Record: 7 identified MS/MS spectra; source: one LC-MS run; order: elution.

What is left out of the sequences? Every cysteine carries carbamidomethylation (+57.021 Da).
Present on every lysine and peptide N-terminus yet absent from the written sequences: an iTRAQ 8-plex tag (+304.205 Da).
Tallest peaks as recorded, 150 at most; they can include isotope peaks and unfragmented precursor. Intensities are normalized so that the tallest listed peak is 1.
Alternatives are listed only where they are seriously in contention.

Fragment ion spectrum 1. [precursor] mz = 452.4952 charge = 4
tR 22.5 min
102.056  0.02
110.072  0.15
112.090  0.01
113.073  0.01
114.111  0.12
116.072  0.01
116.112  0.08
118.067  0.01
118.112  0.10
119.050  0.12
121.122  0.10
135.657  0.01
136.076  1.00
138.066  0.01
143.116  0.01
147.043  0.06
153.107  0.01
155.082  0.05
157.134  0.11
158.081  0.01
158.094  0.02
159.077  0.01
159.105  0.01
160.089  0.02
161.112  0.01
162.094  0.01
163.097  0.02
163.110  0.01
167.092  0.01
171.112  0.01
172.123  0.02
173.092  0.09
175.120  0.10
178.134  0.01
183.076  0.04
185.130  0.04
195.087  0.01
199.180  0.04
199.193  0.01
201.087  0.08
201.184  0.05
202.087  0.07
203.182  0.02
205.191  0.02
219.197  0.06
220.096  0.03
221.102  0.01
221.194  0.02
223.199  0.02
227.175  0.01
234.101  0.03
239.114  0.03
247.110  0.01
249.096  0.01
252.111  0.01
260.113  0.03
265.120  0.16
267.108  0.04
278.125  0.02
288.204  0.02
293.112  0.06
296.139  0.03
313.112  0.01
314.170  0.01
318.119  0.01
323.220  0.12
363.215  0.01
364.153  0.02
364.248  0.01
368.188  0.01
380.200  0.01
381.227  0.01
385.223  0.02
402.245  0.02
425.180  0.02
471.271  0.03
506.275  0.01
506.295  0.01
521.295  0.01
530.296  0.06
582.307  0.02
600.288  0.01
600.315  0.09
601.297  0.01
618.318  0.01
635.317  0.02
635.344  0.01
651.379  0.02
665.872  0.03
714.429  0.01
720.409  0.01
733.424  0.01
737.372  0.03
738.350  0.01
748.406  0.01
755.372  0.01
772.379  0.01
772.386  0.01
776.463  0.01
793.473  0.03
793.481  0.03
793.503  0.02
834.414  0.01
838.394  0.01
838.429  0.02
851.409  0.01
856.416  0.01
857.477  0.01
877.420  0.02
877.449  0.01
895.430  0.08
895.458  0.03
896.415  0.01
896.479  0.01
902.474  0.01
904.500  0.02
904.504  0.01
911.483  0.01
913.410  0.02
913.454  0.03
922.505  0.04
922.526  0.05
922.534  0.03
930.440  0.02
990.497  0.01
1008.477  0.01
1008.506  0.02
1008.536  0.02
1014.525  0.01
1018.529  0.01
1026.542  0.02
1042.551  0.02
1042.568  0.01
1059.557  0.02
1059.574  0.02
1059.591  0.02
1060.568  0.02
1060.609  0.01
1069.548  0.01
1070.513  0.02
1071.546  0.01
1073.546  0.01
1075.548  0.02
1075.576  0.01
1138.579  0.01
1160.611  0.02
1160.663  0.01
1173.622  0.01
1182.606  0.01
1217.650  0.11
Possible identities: {"YEALIGTHESNIR": "almost certain"}
Intensity explained: 53%
Bonds covered: 8 of 12
From protein: Fibrinogen C-terminal domain-containing protein (FGG, A0ABI7YZQ5)
Protein's organism: Felis catus
Explained peaks: 175.12 [y_1]; 288.20 [y_2]; 402.25 [y_3]; 618.32 [y_5]; 755.37 [y_6]; 856.42 [y_7]; 913.45 [y_8]; 1026.54 [y_9]; 158.09 [y_1-NH3]; 385.22 [y_3-NH3]; 471.27 [y_4-H2O]; 600.32 [y_5-H2O]; 737.37 [y_6-H2O]; 738.35 [y_6-NH3]; 838.43 [y_7-H2O]; 895.43 [y_8-H2O]; 896.42 [y_8-NH3]; 1008.54 [y_9-H2O]; 157.13 [internal-AL-CO]; 159.08 [internal-GT]; 171.11 [internal-IG]; 173.09 [internal-EA-CO]; 183.08 [internal-EA-H2O]; 185.13 [internal-AL]; 199.18 [internal-LI-CO]; 201.09 [internal-EA]; 221.10 [internal-TH-H2O]; 227.18 [internal-LI]; 239.11 [internal-TH]; 267.11 [internal-HE]; 278.13 [internal-GTH-H2O]; 296.14 [internal-GTH]; 314.17 [internal-EAL]; 425.18 [internal-GTHE]; 102.06 [imm E]; 110.07 [imm H]; 136.08 [imm Y]; 114.11 [reporter]; 116.11 [reporter]; 118.11 [reporter]; 121.12 [reporter]

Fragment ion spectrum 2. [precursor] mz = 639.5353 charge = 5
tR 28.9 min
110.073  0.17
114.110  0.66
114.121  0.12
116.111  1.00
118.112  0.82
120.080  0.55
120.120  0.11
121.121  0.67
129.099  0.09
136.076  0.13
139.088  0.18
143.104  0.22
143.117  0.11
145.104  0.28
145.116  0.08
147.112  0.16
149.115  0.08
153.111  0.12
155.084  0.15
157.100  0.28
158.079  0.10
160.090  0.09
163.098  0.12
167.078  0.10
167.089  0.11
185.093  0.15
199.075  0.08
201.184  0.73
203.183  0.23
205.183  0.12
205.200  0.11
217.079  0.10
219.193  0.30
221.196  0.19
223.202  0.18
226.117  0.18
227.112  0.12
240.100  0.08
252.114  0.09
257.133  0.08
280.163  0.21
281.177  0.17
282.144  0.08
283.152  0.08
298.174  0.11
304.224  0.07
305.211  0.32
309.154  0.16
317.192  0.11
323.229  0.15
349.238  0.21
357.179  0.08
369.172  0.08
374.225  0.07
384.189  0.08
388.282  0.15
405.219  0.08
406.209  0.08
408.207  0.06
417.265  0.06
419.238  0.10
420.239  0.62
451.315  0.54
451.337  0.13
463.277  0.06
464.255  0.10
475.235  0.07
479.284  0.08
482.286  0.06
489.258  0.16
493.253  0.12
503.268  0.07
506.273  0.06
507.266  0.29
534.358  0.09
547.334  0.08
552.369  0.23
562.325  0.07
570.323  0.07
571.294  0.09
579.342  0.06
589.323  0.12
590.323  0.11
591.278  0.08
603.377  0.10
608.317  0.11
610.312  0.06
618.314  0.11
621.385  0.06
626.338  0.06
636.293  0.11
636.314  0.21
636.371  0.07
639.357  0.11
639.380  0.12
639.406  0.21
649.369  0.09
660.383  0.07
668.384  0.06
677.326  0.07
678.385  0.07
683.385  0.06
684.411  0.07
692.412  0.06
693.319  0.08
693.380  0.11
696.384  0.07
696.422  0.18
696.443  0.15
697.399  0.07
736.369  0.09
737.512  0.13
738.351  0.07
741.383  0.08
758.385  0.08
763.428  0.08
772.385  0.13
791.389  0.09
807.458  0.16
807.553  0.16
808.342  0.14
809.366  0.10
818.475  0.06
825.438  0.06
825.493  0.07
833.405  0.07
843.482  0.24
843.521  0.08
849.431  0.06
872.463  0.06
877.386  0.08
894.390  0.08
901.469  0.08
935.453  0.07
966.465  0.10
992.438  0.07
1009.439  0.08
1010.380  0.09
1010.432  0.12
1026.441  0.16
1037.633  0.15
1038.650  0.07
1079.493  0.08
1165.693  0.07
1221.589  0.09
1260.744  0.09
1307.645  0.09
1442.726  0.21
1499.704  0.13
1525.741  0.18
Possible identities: {"DSEGDSDKTPGATPSPSLFGSTK": "highly likely"}
Intensity explained: 38%
Bonds covered: 12 of 22
From protein: RanBD1 domain-containing protein (NUP50, A0ABI7Z2S9)
Protein's organism: Felis catus
Explained peaks: 451.32 [y_1]; 552.37 [y_2]; 696.42 [y_4]; 843.48 [y_5]; 420.24 [b_1]; 507.27 [b_2]; 636.31 [b_3]; 1010.43 [b_7]; 1442.73 [b_8]; 772.39 [b_9^2+]; 849.43 [b_11^2+]; 935.45 [b_13^2+]; 534.36 [y_2-H2O]; 621.39 [y_3-H2O]; 825.49 [y_5-H2O]; 562.33 [y_8-NH3^2+]; 489.26 [b_2-H2O]; 618.31 [b_3-H2O]; 877.39 [b_6-H2O]; 1525.74 [b_9-H2O]; 479.28 [a_2]; 608.32 [a_3]; 226.12 [internal-PGA]; 280.16 [internal-PSL-H2O]; 282.14 [internal-PSP]; 298.17 [internal-PSL]; 357.18 [internal-ATPS]; 305.21 [whole tag]; 114.11 [reporter]; 114.12 [reporter]; 116.11 [reporter]; 118.11 [reporter]; 120.12 [reporter]; 121.12 [reporter]

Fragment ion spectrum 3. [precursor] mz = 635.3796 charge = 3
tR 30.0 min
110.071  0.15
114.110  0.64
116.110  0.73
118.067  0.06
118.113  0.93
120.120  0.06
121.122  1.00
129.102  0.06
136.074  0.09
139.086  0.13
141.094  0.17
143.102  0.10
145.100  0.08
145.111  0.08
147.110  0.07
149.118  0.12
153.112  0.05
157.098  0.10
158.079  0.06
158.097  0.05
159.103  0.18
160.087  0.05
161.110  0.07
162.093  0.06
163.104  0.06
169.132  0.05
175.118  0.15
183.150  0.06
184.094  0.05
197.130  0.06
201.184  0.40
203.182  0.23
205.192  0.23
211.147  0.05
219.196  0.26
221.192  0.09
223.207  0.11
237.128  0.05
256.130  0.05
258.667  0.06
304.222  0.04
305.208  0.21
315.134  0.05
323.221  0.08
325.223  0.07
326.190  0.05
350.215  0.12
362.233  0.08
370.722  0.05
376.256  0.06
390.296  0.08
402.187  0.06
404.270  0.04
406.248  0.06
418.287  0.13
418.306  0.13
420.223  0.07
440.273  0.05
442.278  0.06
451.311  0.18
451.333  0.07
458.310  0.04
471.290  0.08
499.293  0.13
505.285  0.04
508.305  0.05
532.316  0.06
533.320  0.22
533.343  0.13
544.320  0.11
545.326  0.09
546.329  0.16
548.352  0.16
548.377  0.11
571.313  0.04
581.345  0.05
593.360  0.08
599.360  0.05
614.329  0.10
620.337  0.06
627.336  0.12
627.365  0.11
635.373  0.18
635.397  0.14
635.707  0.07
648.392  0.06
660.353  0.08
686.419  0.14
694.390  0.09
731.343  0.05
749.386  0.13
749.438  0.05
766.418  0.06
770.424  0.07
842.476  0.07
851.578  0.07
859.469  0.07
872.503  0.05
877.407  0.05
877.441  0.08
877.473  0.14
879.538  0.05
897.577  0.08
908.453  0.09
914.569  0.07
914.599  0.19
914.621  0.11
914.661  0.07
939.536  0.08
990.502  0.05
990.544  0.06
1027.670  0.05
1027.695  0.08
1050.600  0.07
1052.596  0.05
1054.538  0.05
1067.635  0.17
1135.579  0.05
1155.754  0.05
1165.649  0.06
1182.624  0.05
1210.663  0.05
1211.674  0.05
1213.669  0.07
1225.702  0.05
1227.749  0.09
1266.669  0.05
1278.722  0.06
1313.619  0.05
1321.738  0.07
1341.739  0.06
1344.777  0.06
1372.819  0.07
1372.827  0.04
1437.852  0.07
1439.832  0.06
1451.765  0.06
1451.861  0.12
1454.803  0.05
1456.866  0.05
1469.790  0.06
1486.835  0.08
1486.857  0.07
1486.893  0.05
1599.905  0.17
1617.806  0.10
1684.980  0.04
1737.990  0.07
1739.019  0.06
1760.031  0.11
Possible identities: {"LDSEQLPLRPK": "highly likely"}
Intensity explained: 31%
Bonds covered: 7 of 10
From protein: CD2 associated protein (CD2AP, A0ABI7XTI8)
Protein's organism: Felis catus
Explained peaks: 451.31 [y_1]; 548.38 [y_2]; 914.60 [y_5]; 1027.70 [y_6]; 1155.75 [y_7]; 686.42 [y_9^2+]; 1486.86 [y_10]; 533.32 [b_2]; 749.39 [b_4]; 877.47 [b_5]; 990.54 [b_6]; 897.58 [y_5-NH3]; 390.30 [a_1]; 114.11 [reporter]; 116.11 [reporter]; 118.11 [reporter]; 120.12 [reporter]; 121.12 [reporter]

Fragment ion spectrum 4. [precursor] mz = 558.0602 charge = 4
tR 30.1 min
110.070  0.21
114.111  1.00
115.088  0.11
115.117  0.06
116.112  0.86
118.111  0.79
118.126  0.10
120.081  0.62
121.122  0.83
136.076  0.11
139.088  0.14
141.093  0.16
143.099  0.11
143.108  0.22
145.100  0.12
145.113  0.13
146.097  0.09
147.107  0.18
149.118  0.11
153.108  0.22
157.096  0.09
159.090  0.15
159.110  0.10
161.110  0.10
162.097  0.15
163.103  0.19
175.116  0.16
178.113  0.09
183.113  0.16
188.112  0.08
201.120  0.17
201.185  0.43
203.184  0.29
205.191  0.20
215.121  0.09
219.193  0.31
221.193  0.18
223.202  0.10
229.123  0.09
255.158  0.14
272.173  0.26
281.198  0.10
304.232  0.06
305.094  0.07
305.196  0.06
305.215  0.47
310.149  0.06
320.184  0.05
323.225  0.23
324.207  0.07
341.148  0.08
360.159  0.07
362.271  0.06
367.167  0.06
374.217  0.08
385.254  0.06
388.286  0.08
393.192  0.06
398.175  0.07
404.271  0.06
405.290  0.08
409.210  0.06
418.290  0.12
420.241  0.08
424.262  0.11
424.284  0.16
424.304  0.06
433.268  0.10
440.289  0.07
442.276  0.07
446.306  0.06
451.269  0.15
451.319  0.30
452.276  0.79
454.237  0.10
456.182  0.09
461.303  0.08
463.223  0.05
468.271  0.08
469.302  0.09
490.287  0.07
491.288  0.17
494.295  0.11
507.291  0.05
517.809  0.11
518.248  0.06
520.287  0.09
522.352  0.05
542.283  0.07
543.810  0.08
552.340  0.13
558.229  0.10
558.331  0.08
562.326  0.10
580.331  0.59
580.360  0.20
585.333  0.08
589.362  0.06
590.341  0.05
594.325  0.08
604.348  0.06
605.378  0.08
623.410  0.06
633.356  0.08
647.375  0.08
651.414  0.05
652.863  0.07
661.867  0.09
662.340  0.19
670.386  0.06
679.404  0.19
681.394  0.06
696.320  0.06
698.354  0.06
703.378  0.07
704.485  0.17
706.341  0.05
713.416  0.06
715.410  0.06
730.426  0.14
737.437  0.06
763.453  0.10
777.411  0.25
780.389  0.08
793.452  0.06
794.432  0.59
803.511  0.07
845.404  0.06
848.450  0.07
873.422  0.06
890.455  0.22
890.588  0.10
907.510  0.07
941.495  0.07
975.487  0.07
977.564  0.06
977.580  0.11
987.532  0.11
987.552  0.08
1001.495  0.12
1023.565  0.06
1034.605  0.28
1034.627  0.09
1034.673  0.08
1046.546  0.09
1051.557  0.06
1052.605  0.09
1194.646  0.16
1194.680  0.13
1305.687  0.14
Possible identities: {"FQVDLQCGSSVKPR": "almost certain"}
Intensity explained: 36%
Bonds covered: 12 of 13
From protein: Galectin (LGALS8, A0ABI7XJ11)
Protein's organism: Felis catus
Explained peaks: 175.12 [y_1]; 272.17 [y_2]; 704.49 [y_3]; 890.59 [y_5]; 977.58 [y_6]; 1034.63 [y_7]; 517.81 [y_7^2+]; 1194.65 [y_8]; 661.87 [y_9^2+]; 452.28 [b_1]; 580.33 [b_2]; 679.40 [b_3]; 794.43 [b_4]; 907.51 [b_5]; 1305.69 [y_9-NH3]; 652.86 [y_9-H2O^2+]; 562.33 [b_2-H2O]; 777.41 [b_4-NH3]; 424.28 [a_1]; 552.34 [a_2]; 651.41 [a_3]; 114.11 [reporter]; 115.12 [reporter]; 116.11 [reporter]; 118.11 [reporter]; 121.12 [reporter]

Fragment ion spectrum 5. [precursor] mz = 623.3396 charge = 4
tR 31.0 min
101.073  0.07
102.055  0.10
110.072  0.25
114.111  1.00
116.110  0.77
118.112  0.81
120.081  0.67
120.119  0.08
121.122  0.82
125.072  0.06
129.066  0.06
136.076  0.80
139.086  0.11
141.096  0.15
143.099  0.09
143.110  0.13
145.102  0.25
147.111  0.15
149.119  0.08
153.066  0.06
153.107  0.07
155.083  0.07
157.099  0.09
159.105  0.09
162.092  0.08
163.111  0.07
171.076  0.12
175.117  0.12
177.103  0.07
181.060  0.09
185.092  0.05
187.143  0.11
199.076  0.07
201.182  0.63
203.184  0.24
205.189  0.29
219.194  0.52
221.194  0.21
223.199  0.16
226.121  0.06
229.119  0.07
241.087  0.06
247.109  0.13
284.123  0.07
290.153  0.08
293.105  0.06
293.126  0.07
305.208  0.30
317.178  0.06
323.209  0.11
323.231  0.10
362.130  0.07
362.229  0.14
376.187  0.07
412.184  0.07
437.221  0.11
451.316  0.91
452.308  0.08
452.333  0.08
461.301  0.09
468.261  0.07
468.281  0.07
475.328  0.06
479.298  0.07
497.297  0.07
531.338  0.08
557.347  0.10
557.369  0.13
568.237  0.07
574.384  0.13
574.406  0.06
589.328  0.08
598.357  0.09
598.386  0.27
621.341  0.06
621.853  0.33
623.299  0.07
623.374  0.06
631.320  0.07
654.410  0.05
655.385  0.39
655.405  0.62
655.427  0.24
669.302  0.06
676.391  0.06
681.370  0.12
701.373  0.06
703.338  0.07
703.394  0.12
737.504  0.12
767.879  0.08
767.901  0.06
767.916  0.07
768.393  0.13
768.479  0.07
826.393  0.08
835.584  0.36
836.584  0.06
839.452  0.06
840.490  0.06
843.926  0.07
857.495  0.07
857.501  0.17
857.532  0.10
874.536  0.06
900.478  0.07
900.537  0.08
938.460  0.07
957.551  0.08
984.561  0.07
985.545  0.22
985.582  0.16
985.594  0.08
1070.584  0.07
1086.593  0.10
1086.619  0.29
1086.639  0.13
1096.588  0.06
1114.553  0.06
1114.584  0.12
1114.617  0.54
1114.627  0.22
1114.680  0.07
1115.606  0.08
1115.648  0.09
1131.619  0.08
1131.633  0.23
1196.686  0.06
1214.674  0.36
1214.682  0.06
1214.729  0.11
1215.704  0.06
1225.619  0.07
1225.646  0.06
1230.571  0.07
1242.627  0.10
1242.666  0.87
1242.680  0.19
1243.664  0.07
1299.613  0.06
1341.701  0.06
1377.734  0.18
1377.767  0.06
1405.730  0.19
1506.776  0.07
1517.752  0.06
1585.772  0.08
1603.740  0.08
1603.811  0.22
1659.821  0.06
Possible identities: {"IRPGEQEQYESTIGFK": "almost certain"}
Intensity explained: 39%
Bonds covered: 11 of 15
From protein: Protein 4.1 (EPB41, A0ABI7ZZS3)
Protein's organism: Felis catus
Explained peaks: 451.32 [y_1]; 598.39 [y_2]; 655.41 [y_3]; 768.48 [y_4]; 574.41 [b_2]; 857.50 [b_5]; 985.58 [b_6]; 1114.62 [b_7]; 1242.68 [b_8]; 1405.73 [b_9]; 767.88 [b_10^2+]; 557.37 [b_2-NH3]; 654.41 [b_3-NH3]; 840.49 [b_5-NH3]; 1096.59 [b_7-H2O]; 1225.65 [b_8-NH3]; 1517.75 [b_10-NH3]; 1603.81 [b_11-H2O]; 938.46 [b_14-NH3^2+]; 1086.62 [a_7]; 1214.67 [a_8]; 1377.73 [a_9]; 284.12 [internal-PGE]; 412.18 [internal-PGEQ]; 102.06 [imm E]; 136.08 [imm Y]; 114.11 [reporter]; 116.11 [reporter]; 118.11 [reporter]; 120.12 [reporter]; 121.12 [reporter]

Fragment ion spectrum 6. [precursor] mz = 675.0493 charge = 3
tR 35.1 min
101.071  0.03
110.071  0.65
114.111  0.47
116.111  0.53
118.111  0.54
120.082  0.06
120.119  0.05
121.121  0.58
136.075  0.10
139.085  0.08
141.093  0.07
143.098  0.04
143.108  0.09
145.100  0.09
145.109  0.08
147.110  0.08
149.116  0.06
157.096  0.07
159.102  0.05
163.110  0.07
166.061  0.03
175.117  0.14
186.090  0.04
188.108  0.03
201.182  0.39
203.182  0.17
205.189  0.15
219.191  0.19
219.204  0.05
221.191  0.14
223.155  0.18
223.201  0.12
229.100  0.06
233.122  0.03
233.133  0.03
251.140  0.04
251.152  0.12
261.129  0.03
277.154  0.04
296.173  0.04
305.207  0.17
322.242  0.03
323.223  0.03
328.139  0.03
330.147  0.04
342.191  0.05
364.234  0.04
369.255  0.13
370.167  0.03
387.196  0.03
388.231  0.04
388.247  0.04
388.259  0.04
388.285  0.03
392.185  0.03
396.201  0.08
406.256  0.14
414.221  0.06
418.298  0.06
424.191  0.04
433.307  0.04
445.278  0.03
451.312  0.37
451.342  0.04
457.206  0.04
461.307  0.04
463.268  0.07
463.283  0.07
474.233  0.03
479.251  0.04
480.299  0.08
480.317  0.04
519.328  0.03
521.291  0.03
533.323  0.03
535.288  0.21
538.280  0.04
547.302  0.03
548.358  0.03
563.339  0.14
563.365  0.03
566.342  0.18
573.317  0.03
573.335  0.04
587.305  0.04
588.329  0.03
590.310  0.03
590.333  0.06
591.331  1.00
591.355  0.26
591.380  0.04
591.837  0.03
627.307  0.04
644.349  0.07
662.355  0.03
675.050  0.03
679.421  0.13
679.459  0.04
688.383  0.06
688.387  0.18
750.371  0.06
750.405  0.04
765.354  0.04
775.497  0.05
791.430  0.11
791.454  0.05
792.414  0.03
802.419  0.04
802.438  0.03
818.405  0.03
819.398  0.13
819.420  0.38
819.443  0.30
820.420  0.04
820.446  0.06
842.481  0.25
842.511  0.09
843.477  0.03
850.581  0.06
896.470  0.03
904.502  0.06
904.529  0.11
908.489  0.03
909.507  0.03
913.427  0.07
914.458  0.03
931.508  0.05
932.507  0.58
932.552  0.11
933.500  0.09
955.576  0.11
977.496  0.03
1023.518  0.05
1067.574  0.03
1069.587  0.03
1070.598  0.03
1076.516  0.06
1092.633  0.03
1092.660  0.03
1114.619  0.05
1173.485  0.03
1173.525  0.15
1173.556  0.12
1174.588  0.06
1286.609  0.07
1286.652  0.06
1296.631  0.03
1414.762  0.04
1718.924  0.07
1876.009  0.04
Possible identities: {"KLPYYYLSPDR": "highly likely"}
Intensity explained: 22%
Bonds covered: 8 of 10
From protein: Arachidonate 5-lipoxygenase (ALOX5, A0ABI7WUX5)
Protein's organism: Felis catus
Explained peaks: 175.12 [y_1]; 387.20 [y_3]; 474.23 [y_4]; 587.31 [y_5]; 750.37 [y_6]; 913.43 [y_7]; 1173.56 [y_9]; 1286.65 [y_10]; 369.26 [b_1^2+]; 850.58 [b_2]; 370.17 [y_3-NH3]; 457.21 [y_4-NH3]; 229.10 [y_4-NH3^2+]; 675.05 [precursor^3+]; 136.08 [imm Y]; 305.21 [whole tag]; 114.11 [reporter]; 116.11 [reporter]; 118.11 [reporter]; 120.12 [reporter]; 121.12 [reporter]

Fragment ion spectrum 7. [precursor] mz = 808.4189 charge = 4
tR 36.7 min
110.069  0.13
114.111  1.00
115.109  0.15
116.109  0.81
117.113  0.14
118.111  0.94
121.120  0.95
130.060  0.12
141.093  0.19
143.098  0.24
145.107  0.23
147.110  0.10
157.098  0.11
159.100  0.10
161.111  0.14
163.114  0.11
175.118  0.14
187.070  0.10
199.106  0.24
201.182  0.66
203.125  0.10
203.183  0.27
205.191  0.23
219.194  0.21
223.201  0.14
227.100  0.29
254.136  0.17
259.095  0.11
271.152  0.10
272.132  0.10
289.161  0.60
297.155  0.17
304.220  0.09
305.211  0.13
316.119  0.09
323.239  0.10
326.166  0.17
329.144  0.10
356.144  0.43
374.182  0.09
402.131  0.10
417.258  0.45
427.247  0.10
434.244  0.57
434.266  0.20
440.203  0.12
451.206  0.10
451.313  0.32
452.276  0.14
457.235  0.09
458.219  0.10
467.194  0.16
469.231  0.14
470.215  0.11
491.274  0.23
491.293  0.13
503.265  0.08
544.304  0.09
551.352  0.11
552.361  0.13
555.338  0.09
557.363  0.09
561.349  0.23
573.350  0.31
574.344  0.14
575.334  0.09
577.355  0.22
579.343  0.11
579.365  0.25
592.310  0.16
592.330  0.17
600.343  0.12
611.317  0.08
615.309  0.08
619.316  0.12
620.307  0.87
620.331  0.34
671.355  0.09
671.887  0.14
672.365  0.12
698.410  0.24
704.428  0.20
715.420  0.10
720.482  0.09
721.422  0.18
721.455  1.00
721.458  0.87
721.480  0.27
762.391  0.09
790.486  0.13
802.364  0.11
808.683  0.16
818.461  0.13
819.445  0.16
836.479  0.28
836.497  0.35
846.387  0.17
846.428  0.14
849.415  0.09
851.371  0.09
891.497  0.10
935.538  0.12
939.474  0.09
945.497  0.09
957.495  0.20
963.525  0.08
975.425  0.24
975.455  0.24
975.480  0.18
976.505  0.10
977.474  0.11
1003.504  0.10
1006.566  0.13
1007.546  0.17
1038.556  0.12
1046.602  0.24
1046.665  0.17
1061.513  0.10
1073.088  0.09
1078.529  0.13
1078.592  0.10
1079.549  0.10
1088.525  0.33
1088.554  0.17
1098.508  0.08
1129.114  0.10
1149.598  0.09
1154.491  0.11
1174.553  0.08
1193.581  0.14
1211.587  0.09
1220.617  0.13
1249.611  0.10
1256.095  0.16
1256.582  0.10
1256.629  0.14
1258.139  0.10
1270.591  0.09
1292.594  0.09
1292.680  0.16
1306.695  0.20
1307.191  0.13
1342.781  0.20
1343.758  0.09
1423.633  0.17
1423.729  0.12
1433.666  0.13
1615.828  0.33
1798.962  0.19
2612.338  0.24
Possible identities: {"EGEPEELMVDNWRPAQPLNNRK": "highly likely"}
Intensity explained: 24%
Bonds covered: 9 of 21
From protein: Carbonic anhydrase (CA2, A0ABI7XXQ5)
Protein's organism: Felis catus
Explained peaks: 451.31 [y_1]; 721.46 [y_3]; 1006.57 [y_14^2+]; 491.27 [b_2]; 620.33 [b_3]; 846.43 [b_5]; 975.46 [b_6]; 1088.55 [b_7]; 1433.67 [b_10]; 704.43 [y_3-NH3]; 818.46 [y_4-NH3]; 592.33 [a_3]; 305.21 [whole tag]; 114.11 [reporter]; 115.11 [reporter]; 116.11 [reporter]; 117.11 [reporter]; 118.11 [reporter]; 121.12 [reporter]

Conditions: Species sampled: Felis catus. Tissue lysed in urea/thiourea, trypsin digestion, 8-plex iTRAQ labelling, SCX into 20 fractions, nanoLC on C18, TripleTOF 5600 data-dependent acquisition. Sample details: time: 7 days post-infection. Enzymatic digestion was performed using trypsin. Mass spectrometer used: TripleTOF 5600.